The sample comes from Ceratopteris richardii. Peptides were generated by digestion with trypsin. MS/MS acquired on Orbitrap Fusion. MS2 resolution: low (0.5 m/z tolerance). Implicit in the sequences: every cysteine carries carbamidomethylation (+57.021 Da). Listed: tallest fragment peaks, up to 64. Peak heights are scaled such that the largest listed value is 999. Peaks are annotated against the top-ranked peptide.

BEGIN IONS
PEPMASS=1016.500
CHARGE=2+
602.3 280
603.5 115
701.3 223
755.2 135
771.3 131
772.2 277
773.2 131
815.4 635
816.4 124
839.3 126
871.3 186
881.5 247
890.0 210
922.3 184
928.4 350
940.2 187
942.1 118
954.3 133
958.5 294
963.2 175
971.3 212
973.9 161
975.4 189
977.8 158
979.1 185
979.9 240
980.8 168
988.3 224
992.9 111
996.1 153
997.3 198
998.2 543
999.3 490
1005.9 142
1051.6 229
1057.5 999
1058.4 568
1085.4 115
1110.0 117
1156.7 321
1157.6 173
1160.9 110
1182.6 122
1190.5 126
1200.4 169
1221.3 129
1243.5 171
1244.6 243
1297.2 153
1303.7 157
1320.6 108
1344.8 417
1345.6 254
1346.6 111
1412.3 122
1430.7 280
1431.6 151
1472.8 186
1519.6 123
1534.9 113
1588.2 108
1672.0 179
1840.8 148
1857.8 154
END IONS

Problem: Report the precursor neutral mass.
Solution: Evaluating 2 × (m/z − 1.00728) gives 2030.985 Da.

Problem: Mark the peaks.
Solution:
y5: 602.3
y5 isotope: 603.5
y6: 701.3
b8-H2O: 771.3
y7: 815.4
y7 isotope: 816.4
y8: 928.4
b10-NH3: 958.5
b10: 975.4
y9: 1057.5
y9 isotope: 1058.4
y10: 1156.7
y10 isotope: 1157.6
b12-NH3: 1200.4
y12: 1344.8
b14: 1430.7
b14 isotope: 1431.6
y13: 1472.8
b18-NH3: 1840.8
b18: 1857.8

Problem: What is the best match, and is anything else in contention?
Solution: STAADNQTSVEINVLQGER
Confidence: firm, 99%

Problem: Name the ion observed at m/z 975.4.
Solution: m/z 975.4, ion b10, the first 10 residues (STAADNQTSV), charge 1+.

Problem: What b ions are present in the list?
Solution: b10, b14 and b18.